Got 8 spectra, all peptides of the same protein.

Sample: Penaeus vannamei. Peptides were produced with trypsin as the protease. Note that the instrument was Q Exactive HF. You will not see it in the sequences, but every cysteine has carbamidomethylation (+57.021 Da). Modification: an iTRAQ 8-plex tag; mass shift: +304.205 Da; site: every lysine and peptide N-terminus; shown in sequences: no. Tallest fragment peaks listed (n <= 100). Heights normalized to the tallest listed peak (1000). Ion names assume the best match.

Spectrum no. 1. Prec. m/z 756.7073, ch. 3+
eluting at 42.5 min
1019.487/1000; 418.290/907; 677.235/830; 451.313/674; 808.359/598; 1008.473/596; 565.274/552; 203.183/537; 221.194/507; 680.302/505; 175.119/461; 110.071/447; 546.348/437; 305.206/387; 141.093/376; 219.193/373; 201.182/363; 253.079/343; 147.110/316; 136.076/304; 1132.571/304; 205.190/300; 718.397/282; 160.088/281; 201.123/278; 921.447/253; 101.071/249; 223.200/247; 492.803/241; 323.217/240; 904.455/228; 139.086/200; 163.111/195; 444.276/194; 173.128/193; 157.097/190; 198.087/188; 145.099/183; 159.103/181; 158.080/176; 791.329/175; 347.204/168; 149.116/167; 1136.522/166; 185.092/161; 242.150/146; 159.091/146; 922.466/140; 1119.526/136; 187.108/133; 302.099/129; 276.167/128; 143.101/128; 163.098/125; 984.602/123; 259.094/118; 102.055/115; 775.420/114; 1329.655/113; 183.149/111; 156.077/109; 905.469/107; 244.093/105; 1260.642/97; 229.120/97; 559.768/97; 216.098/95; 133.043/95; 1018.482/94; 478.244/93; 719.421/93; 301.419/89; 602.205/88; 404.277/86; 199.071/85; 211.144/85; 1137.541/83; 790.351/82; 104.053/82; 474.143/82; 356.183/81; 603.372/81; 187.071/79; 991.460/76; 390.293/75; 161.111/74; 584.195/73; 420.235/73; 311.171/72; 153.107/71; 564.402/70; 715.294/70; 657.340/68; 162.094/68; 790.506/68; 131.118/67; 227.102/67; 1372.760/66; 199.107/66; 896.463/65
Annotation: 101.071 [imm Q], 102.055 [imm E], 104.053 [imm M], 175.119 [y1], 276.167 [y2], 302.099 [internal DGE], 347.204 [y3], 418.290 [b1], 478.244 [y4], 546.348 [b2], 559.768 [y10-H2O++], 565.274 [y5], 603.372 [b3], 680.302 [y6], 718.397 [b4], 775.420 [b5], 790.351 [y7-H2O], 791.329 [y7-NH3], 808.359 [y7], 904.455 [b6], 921.447 [y8], 991.460 [y9-NH3], 1008.473 [y9], 1019.487 [b7], 1119.526 [y10-NH3], 1132.571 [b8], 1136.522 [y10], 1260.642 [b9], 1329.655 [b10-H2O]
Potential peptides:
1. IQGDGEDLQSLQDSMATR	very strong

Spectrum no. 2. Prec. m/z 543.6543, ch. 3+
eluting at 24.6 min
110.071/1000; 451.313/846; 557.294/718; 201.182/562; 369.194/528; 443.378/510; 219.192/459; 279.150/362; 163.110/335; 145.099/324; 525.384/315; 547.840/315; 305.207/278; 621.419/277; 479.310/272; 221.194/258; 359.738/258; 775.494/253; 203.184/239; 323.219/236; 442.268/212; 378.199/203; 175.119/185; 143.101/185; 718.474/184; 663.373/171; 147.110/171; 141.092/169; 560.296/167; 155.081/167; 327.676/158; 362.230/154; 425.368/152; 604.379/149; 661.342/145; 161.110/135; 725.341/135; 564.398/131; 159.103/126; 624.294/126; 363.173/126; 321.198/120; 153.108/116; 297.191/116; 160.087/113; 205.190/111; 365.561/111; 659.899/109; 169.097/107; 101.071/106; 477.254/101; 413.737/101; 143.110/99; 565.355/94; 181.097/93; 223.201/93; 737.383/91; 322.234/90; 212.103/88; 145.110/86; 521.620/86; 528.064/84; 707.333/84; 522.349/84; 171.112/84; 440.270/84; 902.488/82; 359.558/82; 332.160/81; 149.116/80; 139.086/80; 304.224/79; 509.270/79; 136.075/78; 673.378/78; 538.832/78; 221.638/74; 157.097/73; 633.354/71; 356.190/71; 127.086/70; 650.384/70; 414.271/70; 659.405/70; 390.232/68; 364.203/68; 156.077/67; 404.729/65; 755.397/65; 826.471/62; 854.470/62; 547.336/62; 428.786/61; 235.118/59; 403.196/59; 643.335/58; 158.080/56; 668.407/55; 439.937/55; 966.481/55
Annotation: 110.071 [imm H], 212.103 [internal GPG], 221.638 [b1++], 279.150 [b2++], 327.676 [b3++], 359.738 [y4++], 369.194 [b4-H2O++], 378.199 [b4++], 414.271 [a1], 442.268 [b1], 451.313 [y1], 509.270 [internal PTVGPG], 557.294 [b2], 564.398 [y2], 621.419 [y3], 718.474 [y4], 737.383 [b4-H2O], 755.397 [b4], 775.494 [y5], 826.471 [a5], 854.470 [b5]
Potential peptides:
1. HDPTVGPGLK	very strong

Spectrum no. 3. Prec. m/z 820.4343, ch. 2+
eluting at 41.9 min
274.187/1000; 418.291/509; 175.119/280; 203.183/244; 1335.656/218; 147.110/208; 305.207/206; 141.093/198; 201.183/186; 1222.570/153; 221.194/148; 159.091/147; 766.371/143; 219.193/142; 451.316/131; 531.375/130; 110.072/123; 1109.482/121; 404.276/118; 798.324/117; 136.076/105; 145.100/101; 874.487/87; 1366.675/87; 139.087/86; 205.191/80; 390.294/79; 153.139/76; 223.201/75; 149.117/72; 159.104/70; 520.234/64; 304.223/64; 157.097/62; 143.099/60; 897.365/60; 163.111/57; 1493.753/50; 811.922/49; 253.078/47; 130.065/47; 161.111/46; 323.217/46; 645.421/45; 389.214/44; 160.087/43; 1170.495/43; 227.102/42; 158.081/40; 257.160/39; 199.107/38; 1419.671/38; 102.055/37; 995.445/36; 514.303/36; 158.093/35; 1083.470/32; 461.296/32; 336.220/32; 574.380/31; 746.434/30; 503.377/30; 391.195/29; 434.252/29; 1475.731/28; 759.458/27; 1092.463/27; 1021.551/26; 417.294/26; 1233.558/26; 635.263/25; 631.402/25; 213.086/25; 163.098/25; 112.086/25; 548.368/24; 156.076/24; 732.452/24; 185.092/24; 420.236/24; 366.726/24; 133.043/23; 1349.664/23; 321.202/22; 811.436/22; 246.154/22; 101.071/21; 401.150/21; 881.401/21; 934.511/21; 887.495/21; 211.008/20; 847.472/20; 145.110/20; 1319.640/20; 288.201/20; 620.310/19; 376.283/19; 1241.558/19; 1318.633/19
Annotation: 102.055 [imm E], 112.086 [imm R-NH3], 158.093 [y1-NH3], 175.119 [y1], 257.160 [y2-NH3], 274.187 [y2], 389.214 [y3], 390.294 [a1], 418.291 [b1], 503.377 [a2], 531.375 [b2], 645.421 [b3], 759.458 [b4], 766.371 [y6], 811.436 [prec-H2O++], 811.922 [prec-NH3++], 874.487 [b5], 881.401 [y7], 995.445 [y8], 1021.551 [b6], 1092.463 [y9-NH3], 1109.482 [y9], 1222.570 [y10], 1349.664 [b9-NH3], 1366.675 [b9]
Potential peptides:
1. LINNDFTEDVR	very strong

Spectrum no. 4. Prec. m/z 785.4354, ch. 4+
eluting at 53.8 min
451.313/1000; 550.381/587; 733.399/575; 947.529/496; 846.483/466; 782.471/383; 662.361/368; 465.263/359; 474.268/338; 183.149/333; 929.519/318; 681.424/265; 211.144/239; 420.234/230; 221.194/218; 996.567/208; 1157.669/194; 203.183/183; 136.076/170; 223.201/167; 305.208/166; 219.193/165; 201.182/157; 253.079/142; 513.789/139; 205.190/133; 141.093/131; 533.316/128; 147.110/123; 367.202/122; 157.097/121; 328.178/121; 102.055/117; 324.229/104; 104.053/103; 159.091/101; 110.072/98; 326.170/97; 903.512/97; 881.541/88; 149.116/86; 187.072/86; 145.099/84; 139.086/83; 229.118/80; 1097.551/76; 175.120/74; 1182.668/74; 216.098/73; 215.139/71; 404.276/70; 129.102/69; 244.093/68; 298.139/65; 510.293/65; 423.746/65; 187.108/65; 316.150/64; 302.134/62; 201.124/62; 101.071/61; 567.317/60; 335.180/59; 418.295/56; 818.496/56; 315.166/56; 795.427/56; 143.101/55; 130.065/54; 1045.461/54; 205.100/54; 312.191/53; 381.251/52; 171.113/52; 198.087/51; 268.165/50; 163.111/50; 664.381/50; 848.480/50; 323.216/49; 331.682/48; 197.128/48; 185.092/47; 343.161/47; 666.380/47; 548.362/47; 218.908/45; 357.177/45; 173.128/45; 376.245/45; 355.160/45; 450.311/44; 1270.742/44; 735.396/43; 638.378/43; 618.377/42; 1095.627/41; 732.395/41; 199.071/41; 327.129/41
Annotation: 101.071 [imm Q], 102.055 [imm E], 104.053 [imm M], 129.102 [internal GV-CO], 157.097 [internal GV], 171.113 [internal LG], 173.128 [internal VT-CO], 183.149 [internal PI-CO], 187.072 [internal GE], 187.108 [internal SV], 197.128 [internal IT-H2O], 198.087 [internal SQ-H2O], 201.124 [internal VT], 211.144 [internal PI], 215.139 [internal IT], 216.098 [internal SQ], 229.118 [internal VE], 244.093 [internal GEG], 298.139 [internal VES-H2O], 302.134 [internal SVD], 305.208 [tag ion], 312.191 [internal ITP], 315.166 [internal QSV], 316.150 [internal VES], 324.229 [internal PIL], 343.161 [internal GEGV], 357.177 [internal LGEG], 420.234 [b1], 451.313 [y1], 510.293 [internal PILGE], 533.316 [b2], 550.381 [y2], 662.361 [b3], 681.424 [y3], 733.399 [b4], 782.471 [y4], 846.483 [b5], 881.541 [y5], 929.519 [b6-H2O], 947.529 [b6], 996.567 [y6], 1095.627 [y7], 1157.669 [b8], 1182.668 [y8], 1270.742 [b9]
Potential peptides:
1. DIEAITPILGEGVESQSVDVTMVK	very strong

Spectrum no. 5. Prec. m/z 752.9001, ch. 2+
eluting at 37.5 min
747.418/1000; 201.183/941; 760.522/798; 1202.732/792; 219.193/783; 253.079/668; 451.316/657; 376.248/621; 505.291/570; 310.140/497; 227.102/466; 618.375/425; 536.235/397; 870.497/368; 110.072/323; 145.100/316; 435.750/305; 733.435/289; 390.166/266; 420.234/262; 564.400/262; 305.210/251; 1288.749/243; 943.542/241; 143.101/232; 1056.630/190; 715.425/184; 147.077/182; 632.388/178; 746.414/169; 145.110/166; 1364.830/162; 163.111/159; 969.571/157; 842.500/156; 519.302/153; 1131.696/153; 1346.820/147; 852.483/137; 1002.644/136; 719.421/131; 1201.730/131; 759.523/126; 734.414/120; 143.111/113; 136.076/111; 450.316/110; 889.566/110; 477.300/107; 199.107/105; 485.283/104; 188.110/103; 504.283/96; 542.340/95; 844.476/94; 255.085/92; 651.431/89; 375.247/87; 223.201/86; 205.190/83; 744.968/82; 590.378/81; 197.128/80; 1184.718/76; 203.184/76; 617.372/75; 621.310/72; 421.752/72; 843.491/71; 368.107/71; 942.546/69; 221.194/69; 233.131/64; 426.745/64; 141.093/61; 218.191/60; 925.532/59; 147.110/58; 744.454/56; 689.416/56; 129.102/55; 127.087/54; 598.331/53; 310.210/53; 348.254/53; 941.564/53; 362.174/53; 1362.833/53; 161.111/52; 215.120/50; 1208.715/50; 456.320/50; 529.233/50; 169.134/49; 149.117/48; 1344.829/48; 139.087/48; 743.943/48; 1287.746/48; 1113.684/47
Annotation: 110.072 [imm H], 136.076 [imm Y], 147.077 [y1], 305.210 [tag ion], 310.140 [y2], 420.234 [b1], 426.745 [b5-H2O++], 435.750 [b5++], 485.283 [b6++], 519.302 [b2], 536.235 [y4], 598.331 [b8++], 632.388 [b3], 715.425 [b4-H2O], 733.435 [b4], 842.500 [a5], 852.483 [b5-H2O], 870.497 [b5], 941.564 [a6], 969.571 [b6]
Potential peptides:
1. DVLTHVPEYQ	very strong

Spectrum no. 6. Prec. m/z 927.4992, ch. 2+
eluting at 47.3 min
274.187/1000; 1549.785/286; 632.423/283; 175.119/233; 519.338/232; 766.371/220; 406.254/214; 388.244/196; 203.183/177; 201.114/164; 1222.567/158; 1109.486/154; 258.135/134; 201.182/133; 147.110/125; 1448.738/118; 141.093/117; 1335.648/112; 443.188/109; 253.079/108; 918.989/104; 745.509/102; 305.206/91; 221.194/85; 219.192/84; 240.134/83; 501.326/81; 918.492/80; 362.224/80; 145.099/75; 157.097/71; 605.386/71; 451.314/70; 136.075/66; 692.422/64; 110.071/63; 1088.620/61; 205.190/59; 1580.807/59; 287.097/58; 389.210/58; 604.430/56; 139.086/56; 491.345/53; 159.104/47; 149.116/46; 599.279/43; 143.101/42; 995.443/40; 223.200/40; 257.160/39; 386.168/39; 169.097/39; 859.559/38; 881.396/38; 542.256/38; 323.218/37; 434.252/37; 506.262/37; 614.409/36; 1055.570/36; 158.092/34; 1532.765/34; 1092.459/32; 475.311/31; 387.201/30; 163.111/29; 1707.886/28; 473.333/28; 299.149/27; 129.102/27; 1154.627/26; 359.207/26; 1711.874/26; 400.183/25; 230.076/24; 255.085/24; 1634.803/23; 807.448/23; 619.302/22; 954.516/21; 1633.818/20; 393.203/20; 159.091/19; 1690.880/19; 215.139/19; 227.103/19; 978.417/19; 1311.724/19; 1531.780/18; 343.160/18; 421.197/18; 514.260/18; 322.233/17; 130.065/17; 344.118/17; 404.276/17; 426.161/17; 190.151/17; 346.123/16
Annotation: 158.092 [y1-NH3], 175.119 [y1], 230.076 [internal ND], 257.160 [y2-NH3], 274.187 [y2], 344.118 [internal NND], 346.123 [internal TED], 389.210 [y3], 406.254 [b1], 491.345 [a2], 501.326 [b2-H2O], 519.338 [b2], 604.430 [a3], 614.409 [b3-H2O], 619.302 [y5], 632.423 [b3], 745.509 [b4], 766.371 [y6], 859.559 [b5], 881.396 [y7], 918.492 [prec-H2O++], 918.989 [prec-NH3++], 978.417 [y8-NH3], 995.443 [y8], 1088.620 [b7], 1092.459 [y9-NH3], 1109.486 [y9], 1222.567 [y10], 1335.648 [y11], 1448.738 [y12], 1580.807 [b11]
Potential peptides:
1. TLLINNDFTEDVR	very strong

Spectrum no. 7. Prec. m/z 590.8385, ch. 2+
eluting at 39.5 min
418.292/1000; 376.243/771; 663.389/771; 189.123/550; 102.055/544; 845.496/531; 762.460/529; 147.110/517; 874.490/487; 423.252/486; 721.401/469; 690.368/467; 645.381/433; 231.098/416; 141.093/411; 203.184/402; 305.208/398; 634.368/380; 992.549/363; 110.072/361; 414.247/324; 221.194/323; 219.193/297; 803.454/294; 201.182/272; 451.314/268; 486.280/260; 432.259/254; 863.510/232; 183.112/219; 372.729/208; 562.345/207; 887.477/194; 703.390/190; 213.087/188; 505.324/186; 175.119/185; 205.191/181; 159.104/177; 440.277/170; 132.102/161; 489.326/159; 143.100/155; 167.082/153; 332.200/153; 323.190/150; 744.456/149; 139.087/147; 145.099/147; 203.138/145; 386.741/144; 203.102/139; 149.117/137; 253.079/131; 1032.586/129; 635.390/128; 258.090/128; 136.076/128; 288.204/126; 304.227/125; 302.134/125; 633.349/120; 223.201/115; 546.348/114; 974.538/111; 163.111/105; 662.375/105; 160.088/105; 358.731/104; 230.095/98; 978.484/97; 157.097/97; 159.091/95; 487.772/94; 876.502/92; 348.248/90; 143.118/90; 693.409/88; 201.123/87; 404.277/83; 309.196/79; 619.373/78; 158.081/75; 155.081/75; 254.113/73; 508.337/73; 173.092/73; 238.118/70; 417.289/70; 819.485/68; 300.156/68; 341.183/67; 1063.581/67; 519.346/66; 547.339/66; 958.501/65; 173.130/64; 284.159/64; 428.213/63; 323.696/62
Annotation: 102.055 [imm E], 189.123 [y2], 300.156 [y3-H2O], 302.134 [internal TEA], 305.208 [tag ion], 418.292 [b1], 505.324 [b2], 562.345 [b3], 645.381 [b4-H2O], 663.389 [b4], 744.456 [b5-H2O], 762.460 [b5], 845.496 [b6-H2O], 863.510 [b6], 974.538 [b7-H2O], 992.549 [b7], 1063.581 [b8]
Potential peptides:
1. LSGTVTEAV	very strong

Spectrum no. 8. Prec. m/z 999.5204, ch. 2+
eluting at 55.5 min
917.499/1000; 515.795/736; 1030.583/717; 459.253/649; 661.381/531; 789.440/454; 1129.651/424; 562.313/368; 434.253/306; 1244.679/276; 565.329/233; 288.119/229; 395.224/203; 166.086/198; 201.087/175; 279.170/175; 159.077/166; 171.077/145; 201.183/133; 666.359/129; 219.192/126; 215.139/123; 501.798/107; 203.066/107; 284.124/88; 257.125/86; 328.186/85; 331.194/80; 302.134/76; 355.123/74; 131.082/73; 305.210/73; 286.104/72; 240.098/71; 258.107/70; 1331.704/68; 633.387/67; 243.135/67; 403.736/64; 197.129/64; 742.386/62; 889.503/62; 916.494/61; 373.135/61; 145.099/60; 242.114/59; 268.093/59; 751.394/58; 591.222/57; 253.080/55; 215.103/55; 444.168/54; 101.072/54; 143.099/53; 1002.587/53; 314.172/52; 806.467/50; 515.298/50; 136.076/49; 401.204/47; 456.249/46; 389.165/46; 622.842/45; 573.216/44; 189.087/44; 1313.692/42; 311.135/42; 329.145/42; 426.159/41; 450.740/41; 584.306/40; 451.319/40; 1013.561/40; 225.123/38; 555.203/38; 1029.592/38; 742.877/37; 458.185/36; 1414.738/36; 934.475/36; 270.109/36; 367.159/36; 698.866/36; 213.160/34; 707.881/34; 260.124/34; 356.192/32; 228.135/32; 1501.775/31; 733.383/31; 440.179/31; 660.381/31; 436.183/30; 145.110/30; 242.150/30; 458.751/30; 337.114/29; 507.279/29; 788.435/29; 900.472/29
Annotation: 101.072 [imm Q], 131.082 [internal SA-CO], 159.077 [internal SA], 166.086 [y1], 171.077 [internal ST-H2O], 189.087 [internal ST], 201.087 [internal AE], 203.066 [internal DS], 213.160 [internal IV], 215.103 [internal VD], 215.139 [internal EL-CO], 225.123 [internal EL-H2O], 228.135 [internal QV], 242.114 [internal TSA-H2O], 242.150 [internal QI], 243.135 [internal EL], 257.125 [internal QQ], 260.124 [internal TSA], 270.109 [internal SAE-H2O], 279.170 [y2], 284.124 [internal VDS-H2O], 288.119 [internal SAE], 302.134 [internal VDS], 305.210 [tag ion], 314.172 [internal AEL], 328.186 [internal IVD], 356.192 [internal QVQ], 389.165 [internal TSAE], 401.204 [internal SAEL], 434.253 [b1], 562.313 [b2], 633.387 [a3], 661.381 [b3], 789.440 [b4], 889.503 [a5], 900.472 [b5-NH3], 917.499 [b5], 1002.587 [a6], 1013.561 [b6-NH3], 1030.583 [b6], 1129.651 [b7], 1244.679 [b8], 1313.692 [b9-H2O], 1331.704 [b9], 1414.738 [b10-H2O], 1501.775 [b11-H2O]
Potential peptides:
1. EQVQQIVDSTSAELF	very strong

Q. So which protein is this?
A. Fibronectin type-III domain-containing protein (C7M84_005575, A0A3R7SUM1).